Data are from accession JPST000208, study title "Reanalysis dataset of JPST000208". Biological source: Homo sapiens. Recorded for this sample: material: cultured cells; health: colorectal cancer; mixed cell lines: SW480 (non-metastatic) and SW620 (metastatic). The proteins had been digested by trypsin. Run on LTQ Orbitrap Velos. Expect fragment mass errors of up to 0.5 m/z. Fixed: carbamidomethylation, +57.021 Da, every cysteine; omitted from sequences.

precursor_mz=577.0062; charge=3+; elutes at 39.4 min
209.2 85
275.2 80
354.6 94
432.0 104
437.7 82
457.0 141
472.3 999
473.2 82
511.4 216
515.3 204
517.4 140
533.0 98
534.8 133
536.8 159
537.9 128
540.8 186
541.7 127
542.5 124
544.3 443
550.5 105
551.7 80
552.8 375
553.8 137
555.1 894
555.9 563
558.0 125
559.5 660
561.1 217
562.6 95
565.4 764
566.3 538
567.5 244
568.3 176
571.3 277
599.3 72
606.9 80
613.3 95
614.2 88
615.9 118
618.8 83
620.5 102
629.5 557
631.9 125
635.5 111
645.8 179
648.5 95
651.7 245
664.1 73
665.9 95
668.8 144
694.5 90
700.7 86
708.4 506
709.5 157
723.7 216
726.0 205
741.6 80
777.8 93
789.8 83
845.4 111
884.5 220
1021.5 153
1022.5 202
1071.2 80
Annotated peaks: 209.2 = b3²⁺, 472.3 = y4, 473.2 = y4+i, 511.4 = b9²⁺, 515.3 = y9²⁺, 620.5 = b11-H2O²⁺, 629.5 = b11²⁺, 708.4 = y6, 709.5 = y6+i, 845.4 = y7, 884.5 = b8, 1021.5 = b9
Proposed peptide: RIFILGPSHHVPLSR (0.99)
Theoretical neutral mass: 1727.9947 Da; Intensity explained: 25%; Measured neutral mass: 1727.997 Da; Order taken from the database: R1-F3, I4-G6, P7-S8, H10-V11, P12-R15